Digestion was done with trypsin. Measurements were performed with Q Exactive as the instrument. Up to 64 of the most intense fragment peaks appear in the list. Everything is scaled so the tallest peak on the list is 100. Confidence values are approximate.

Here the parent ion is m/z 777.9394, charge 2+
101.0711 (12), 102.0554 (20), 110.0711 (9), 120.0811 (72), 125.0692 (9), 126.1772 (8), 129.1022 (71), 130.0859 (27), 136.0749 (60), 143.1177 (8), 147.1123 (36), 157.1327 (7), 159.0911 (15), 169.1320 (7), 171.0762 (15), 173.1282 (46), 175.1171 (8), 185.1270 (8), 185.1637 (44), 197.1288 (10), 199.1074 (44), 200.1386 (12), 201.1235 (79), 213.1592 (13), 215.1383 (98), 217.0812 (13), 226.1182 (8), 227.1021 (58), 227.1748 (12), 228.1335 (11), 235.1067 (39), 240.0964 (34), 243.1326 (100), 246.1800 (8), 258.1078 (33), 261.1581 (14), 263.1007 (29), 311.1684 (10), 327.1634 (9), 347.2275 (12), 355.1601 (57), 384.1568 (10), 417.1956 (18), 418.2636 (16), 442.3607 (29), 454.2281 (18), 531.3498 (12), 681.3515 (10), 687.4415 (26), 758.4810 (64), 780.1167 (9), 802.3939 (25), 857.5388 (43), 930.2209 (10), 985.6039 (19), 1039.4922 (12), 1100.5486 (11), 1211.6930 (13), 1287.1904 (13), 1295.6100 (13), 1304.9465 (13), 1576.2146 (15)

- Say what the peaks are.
  101.0711 = imm Q; 102.0554 = imm E; 129.1022 = y1-18; 130.0859 = y1-17; 147.1123 = y1; 215.1383 = a2; 228.1335 = internal VAG; 243.1326 = b2; 246.1800 = y2; 347.2275 = y3; 355.1601 = internal PEQ; 418.2636 = y4; 454.2281 = internal PEQV; 531.3498 = y5; 687.4415 = y7; 758.4810 = y8; 857.5388 = y9; 985.6039 = y10; 1211.6930 = y12

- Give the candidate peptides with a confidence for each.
  1. IETPEQVAGVIATVK (99%)

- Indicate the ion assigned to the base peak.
  m/z 243.1326 corresponds to b2, i.e. the first 2 residues (IE), charge 1+.

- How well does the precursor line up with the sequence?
  m/z (calc) = 777.9405; error = -1.4 ppm.